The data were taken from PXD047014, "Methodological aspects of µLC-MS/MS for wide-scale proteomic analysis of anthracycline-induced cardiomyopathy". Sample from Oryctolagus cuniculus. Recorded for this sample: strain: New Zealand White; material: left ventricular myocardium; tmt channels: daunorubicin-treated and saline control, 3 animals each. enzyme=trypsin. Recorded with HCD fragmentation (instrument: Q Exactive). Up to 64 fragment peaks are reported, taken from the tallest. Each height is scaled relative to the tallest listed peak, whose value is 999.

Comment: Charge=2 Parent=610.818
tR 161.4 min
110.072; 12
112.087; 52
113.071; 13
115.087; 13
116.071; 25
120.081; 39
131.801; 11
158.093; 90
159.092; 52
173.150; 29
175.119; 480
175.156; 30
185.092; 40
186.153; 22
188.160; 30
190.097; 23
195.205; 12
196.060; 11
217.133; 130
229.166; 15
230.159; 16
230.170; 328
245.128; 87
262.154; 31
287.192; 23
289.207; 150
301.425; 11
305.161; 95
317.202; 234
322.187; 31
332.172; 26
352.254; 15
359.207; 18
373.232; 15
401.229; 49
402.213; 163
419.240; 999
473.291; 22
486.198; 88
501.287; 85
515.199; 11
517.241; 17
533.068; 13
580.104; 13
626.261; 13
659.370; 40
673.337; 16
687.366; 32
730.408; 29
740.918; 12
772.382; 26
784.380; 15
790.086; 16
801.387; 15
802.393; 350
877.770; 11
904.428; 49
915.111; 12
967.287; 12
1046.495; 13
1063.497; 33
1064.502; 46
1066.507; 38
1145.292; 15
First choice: (+229.16)-SPSWDPFR (near certain)
Mods: a TMT 6/10/11-plex tag on the N-terminus; Theoretical neutral mass: 1219.6189 Da; Intensity explained: 83%; Bonds covered: 6 of 7; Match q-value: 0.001; Source protein: Heat shock protein beta-1 (HSPB1, G1T3V2); Location: 13-20; Organism: Oryctolagus cuniculus; Neutral mass: 1219.621 Da; Order not shown by the fragments: P2-S3
Peak labels: y1 (175.12) | y2 (322.19) | y3 (419.24) | y7 (904.43) | b1 (317.20) | b3 (501.29) | b4 (687.37) | b5 (802.39) | y1-17 (158.09) | y2-17 (305.16) | y3-18 (401.23) | y3-17 (402.21) | y4-17 (517.24) | b5-18 (784.38) | a1 (289.21) | a3 (473.29) | a4 (659.37) | int. PS (185.09) | int. PF-28 (217.13) | int. PF (245.13) | int. PSWD (486.20) | immonium R-17 (112.09) | immonium F (120.08) | immonium W (159.09) | whole tag (230.17)